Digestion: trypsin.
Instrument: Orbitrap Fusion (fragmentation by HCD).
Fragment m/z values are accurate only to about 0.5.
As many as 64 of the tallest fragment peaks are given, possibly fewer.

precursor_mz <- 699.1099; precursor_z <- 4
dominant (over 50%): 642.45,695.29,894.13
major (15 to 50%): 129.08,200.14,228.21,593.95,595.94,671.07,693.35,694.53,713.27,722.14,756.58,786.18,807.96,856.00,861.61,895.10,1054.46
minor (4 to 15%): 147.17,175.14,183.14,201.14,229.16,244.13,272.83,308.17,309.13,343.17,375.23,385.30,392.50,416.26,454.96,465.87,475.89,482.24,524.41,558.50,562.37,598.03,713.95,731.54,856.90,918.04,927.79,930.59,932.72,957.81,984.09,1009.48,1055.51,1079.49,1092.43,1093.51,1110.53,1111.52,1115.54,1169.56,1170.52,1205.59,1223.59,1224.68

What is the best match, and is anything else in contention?
LDGSHQELETLKQQAGQEQEKLQR [99%]

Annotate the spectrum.
| m/z | ion |
|---|---|
| 175.14 | y1 |
| 272.83 | y4++ |
| 416.26 | y3 |
| 465.87 | y7++ |
| 524.41 | y13+++ |
| 558.50 | y9++ |
| 562.37 | y14+++ |
| 593.95 | y10++ |
| 595.94 | y15+++ |
| 694.53 | p-H2O++++ |
| 722.14 | y12++ |
| 731.54 | b13-H2O++ |
| 786.18 | y13++ |
| 807.96 | y20+++ |
| 856.00 | y22+++ |
| 894.13 | y23+++ |
| 930.59 | y7 |
| 932.72 | b17++ |
| 957.81 | y16++ |
| 1009.48 | b9 |
| 1092.43 | b10-H2O |
| 1110.53 | b10 |
| 1115.54 | y9 |
| 1169.56 | y10-NH3 |
| 1170.52 | y10-NH3 iso1 |
| 1205.59 | b11-H2O |
| 1223.59 | b11 |